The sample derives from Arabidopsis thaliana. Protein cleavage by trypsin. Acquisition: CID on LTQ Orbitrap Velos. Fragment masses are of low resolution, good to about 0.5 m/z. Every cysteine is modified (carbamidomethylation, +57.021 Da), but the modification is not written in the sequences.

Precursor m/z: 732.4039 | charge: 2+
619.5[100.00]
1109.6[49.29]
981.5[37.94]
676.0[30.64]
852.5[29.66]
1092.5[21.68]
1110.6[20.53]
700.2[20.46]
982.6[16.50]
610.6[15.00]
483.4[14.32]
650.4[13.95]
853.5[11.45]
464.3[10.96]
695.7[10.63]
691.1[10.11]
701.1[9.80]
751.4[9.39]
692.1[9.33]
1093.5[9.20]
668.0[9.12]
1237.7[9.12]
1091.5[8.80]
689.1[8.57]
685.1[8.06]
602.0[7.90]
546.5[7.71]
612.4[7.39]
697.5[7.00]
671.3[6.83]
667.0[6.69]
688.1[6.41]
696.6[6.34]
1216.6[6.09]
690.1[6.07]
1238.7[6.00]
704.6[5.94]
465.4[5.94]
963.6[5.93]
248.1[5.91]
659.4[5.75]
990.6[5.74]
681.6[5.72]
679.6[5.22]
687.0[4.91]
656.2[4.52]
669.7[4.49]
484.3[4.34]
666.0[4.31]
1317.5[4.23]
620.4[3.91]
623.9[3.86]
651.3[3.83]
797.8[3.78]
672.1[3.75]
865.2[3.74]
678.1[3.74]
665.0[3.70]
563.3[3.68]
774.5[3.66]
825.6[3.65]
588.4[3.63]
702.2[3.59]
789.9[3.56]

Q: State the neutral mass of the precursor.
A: 1462.793 Da; that is (m/z − 1.00728) times 2.

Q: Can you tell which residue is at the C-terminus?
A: Lysine (K)

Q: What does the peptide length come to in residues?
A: Residues: 13.

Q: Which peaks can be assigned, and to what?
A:
248.1	y2+
464.3	y4+
563.3	y5+
650.4	y6+
751.4	y7+
852.5	y8+
981.5	y9+
1109.6	y10+
1237.7	y11+
619.5	y11++
676.0	y12++
483.4	b4+
612.4	b5+
1216.6	b11+
963.6	y9-H2O+
1091.5	y10-H2O+
1092.5	y10-NH3+
610.6	y11-H2O++
484.3	b4+ isotope
651.3	y6+ isotope
853.5	y8+ isotope
1093.5	y10-NH3+ isotope
1110.6	y10+ isotope
1238.7	y11+ isotope

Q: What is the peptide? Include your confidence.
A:
* ILKQETTSVSETK (prob. 99%)

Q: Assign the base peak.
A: The peak at m/z 619.5 belongs to y11++, i.e. the last 11 residues (KQETTSVSETK), charge 2+.

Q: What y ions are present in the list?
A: y2, y4, y5, y6, y7, y8, y9, y10, y11 and y12.

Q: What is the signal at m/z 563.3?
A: Identity of m/z 563.3: y5+ - the last 5 residues (VSETK), charge 1+.

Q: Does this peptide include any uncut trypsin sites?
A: 1; cleavage was missed after K3.